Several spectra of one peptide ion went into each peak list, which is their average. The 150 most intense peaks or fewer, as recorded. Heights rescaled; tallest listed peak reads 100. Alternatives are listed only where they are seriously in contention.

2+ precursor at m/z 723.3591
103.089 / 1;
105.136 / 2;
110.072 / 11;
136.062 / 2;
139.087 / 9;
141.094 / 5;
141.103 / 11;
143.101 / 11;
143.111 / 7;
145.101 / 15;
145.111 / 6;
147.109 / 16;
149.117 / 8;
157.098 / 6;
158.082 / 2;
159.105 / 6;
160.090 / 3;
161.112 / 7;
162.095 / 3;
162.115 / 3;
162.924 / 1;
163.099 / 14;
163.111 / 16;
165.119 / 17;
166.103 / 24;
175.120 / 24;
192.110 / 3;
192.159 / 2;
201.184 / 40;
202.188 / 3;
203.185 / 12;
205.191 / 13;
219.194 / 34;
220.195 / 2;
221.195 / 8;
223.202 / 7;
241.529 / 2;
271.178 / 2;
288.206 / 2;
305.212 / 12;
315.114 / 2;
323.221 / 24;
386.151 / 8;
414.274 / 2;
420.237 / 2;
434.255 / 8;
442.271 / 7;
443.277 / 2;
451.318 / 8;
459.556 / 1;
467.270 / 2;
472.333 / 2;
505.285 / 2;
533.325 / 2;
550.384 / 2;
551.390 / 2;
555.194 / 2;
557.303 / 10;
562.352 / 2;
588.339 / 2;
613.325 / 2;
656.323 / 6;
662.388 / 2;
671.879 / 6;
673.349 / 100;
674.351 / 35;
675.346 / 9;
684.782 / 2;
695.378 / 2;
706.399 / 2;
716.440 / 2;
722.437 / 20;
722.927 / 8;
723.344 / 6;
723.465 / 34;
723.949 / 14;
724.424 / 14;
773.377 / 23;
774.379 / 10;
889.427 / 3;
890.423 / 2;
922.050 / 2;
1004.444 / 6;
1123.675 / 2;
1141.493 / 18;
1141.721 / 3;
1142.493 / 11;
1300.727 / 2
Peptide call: (+304.21)-HDTDPGC(+57.02)AIR
Confidence: 0.99
Competing matches: none
PTMs: an iTRAQ 8-plex tag on the N-terminus and carbamidomethylation on C7
Molecular formula: C52[13C]7H96N19[15N]O20S
Bond coverage: 5 of 9
Protein match: Small ribosomal subunit biogenesis GTPase RsgA (rsgA, P39286)
Species: Escherichia coli
Order taken from the database: T3-D4, P5-A8
Fragment matches: 175.120 (y1); 288.206 (y2); 673.349 (y6); 889.427 (y8); 1004.444 (y9); 442.271 (b1); 557.303 (b2); 773.377 (b4); 271.178 (y2-NH3); 656.323 (y6-NH3); 414.274 (a1); 315.114 (internal PGC(+57.02)); 386.151 (internal PGC(+57.02)A); 110.072 (Imm-H); 305.212 (whole tag); 443.277 (b1 isotope); 674.351 (y6 isotope); 675.346 (y6 2nd isotope); 774.379 (b4 isotope); 890.423 (y8 isotope)

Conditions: Species: Escherichia coli. Precursors were fragmented using HCD.